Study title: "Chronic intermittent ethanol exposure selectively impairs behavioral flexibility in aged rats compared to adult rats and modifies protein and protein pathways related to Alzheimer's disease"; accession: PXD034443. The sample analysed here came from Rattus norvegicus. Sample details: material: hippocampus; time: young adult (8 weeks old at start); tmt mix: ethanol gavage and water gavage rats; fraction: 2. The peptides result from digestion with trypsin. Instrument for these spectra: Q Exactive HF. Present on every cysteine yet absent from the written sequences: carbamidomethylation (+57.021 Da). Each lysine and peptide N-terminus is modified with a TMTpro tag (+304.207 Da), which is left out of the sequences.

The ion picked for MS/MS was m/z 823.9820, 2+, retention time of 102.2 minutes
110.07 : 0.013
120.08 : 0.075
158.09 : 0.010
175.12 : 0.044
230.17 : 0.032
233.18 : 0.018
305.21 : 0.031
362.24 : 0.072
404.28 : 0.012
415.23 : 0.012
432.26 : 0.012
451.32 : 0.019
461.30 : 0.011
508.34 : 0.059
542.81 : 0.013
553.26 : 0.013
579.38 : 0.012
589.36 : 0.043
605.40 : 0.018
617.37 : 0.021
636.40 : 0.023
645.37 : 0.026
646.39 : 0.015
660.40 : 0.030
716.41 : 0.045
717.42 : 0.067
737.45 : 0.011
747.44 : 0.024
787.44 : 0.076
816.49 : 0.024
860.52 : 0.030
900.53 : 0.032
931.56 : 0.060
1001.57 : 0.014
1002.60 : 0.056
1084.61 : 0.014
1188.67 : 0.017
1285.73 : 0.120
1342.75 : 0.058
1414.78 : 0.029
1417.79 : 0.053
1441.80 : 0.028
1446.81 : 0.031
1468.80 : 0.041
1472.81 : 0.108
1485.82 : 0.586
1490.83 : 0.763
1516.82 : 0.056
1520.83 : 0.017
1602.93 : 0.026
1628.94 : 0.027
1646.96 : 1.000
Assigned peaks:
y1 175.12
y4 432.26
y6 646.39
y7 747.44
y8 860.52
y9 931.56
y10 1002.60
y11 1188.67
y12 1285.73
b1 362.24
b3 645.37
b4 716.41
b5 787.44
b6 900.53
b7 1001.57
y1-NH3 158.09
y4-NH3 415.23
b8-H2O 1084.61
a3 617.37
p 1646.96
cleaved tag 305.21
Best candidate: GPWAALTTLSGLR
Confidence: 99%
Lower-ranked matches: n/a
Modified residues: only the fixed ones
Molecular formula: C69[13C]7H124N18[15N]2O20
Monoisotopic mass: 1645.9476 Da
Measured neutral mass: 1645.949 Da